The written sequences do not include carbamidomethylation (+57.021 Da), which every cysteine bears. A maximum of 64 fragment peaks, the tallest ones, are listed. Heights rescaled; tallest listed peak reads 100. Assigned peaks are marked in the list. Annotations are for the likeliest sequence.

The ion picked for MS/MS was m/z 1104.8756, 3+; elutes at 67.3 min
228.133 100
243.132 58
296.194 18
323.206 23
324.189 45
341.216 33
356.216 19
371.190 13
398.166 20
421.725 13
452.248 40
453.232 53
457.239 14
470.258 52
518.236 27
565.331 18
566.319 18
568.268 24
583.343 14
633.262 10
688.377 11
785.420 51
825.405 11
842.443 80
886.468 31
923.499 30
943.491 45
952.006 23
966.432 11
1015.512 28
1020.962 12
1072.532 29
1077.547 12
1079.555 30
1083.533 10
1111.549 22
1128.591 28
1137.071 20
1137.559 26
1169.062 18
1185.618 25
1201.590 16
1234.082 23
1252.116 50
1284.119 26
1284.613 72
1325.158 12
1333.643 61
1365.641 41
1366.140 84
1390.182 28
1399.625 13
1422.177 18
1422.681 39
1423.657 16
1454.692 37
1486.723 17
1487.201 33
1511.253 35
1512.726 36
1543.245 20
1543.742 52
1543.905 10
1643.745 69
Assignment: no peptide assigned

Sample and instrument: Taxonomy: Phaeodactylum tricornutum. Sample details: material: cells. Digestion of the proteins employed trypsin. The experiment used Q Exactive Plus as its mass spectrometer.